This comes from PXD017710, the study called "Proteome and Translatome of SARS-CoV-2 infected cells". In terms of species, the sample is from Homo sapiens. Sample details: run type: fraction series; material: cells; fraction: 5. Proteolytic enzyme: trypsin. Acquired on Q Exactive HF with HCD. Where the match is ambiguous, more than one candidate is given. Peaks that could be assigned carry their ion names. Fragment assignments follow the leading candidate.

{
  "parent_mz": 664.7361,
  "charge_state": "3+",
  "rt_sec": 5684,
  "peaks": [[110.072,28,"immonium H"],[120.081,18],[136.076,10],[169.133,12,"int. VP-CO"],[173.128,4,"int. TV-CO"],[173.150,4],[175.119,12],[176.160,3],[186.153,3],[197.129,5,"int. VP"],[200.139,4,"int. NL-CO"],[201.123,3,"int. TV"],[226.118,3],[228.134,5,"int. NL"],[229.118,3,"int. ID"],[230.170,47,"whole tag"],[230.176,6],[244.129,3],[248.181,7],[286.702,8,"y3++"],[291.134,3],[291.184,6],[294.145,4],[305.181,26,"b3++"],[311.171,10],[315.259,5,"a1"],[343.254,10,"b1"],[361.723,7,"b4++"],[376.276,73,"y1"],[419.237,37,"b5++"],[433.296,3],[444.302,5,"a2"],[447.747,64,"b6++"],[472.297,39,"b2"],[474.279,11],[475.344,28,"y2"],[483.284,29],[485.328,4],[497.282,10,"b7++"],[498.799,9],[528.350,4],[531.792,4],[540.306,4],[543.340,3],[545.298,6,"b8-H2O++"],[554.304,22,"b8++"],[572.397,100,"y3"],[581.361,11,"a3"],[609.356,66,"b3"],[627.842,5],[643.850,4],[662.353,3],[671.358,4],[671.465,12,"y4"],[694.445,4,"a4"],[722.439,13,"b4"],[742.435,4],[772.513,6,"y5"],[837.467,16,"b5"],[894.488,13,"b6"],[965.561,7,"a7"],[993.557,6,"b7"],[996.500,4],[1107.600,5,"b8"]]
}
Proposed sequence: [TMT6plex]-LEHIDGVNLTVPVK[TMT6plex], probability 0.99
PTMs: a TMT 6/10/11-plex tag on the N-terminus and a TMT 6/10/11-plex tag on K14; Calculated monoisotopic mass: 1991.1821 Da; Mass error: +2.2 ppm; Explained intensity: 79%; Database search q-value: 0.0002; From protein: Mitochondrial mRNA pseudouridine synthase RPUSD3 (RPUSD3, Q6P087); Neutral mass: 1991.186 Da; Order not fixed by the main ion series: none